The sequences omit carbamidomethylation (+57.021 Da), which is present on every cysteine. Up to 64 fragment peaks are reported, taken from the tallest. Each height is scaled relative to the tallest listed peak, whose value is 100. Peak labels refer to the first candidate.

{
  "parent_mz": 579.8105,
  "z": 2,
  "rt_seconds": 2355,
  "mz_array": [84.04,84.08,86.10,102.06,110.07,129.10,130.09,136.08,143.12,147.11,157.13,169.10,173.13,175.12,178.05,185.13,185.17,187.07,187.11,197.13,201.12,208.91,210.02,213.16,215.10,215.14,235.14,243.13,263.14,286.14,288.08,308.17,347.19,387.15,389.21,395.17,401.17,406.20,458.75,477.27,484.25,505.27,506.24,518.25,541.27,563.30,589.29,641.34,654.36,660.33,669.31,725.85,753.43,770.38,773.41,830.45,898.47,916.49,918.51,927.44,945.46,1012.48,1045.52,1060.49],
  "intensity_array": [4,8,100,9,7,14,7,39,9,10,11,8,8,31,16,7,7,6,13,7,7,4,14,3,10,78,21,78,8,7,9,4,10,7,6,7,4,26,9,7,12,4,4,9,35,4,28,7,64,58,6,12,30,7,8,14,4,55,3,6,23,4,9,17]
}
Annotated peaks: 147.11 y1 +K; 347.19 y3 +AE; 484.25 y4 +H; 541.27 y5 +G; 654.36 y6 +I; 753.43 y7 +V; 916.49 y8 +Y; 458.75 y8²⁺; 1045.52 y9 +E; 243.13 b2 +LE; 406.20 b3 +Y; 505.27 b4 +V; 129.10 y1-H2O; 130.09 y1-NH3; 898.47 y8-H2O; 215.14 a2; 477.27 a4; 185.17 int VI-CO; 213.16 int VI; 235.14 int YV-CO; 263.14 int YV; 308.17 int IGH; 395.17 int GHAE; 84.04 imm(E-H2O); 84.08 imm(K-NH3); 86.10 imm(L/I); 102.06 imm(E); 110.07 imm(H); 136.08 imm(Y)
Putative IDs:
- LEYVIGHAEK	almost certain
Cleavages seen: 8 of 9 | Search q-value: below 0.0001 | Species: Amycolatopsis mediterranei | Measured neutral mass: 1157.606 Da | Order not fixed by the main ion series: A8-E9

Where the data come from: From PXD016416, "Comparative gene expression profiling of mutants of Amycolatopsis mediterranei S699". The specimen is from Amycolatopsis mediterranei S699. Cells lysed in SDS/DTT buffer with heat-freeze cycles and bead beating, acetone/TCA precipitation, trypsin digestion (in-solution or in-gel), nanoLC C18 reversed-phase with data-dependent MS/MS on an Orbitrap. Protein digestion was performed with trypsin. What were the spectra measured on? Q Exactive.